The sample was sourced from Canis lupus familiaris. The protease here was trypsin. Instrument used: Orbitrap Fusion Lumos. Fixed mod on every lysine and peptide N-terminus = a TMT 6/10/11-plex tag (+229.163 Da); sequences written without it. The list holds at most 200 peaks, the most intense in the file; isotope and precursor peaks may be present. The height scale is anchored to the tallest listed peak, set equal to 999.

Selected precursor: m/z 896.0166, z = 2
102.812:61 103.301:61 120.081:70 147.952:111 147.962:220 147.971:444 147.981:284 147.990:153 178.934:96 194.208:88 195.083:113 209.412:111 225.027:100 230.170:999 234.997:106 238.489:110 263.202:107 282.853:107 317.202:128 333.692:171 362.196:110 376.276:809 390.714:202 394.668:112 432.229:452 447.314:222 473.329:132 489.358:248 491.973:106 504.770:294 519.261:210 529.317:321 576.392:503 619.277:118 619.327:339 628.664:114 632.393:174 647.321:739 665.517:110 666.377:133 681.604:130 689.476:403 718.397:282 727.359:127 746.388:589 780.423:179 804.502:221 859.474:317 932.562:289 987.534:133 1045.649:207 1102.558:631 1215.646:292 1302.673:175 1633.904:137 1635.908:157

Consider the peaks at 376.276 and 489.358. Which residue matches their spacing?
Gap: 113.082 | Match: leucine or isoleucine (L/I) | Residue mass: 113.084

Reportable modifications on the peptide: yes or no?
Negative.

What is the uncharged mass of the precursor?
It comes to 1790.019 Da, via (m/z − 1.00728) × 2.

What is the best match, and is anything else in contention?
{"SDSQVIQDISLK": "confident"}

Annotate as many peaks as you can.
tag ion (230.170) | b1 (317.202) | y1 (376.276) | b2 (432.229) | y2 (489.358) | b3 (519.261) | y3 (576.392) | a4 (619.327) | b4 (647.321) | y4 (689.476) | a5 (718.397) | b5 (746.388) | y5 (804.502) | b6 (859.474) | y6 (932.562) | b7 (987.534) | y7 (1045.649) | b8 (1102.558) | b9 (1215.646) | b10 (1302.673)

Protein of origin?
DENN domain containing 10 (DENND10, A0A8I3P6I6), residues 317 to 328; the same sequence is also encoded elsewhere (other genes: 2).

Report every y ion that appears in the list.
y1, y2, y3, y4, y5, y6 and y7.

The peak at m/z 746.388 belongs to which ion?
The peak at m/z 746.388 is assigned to b5, which represents the first 5 residues (SDSQV), charge 1+.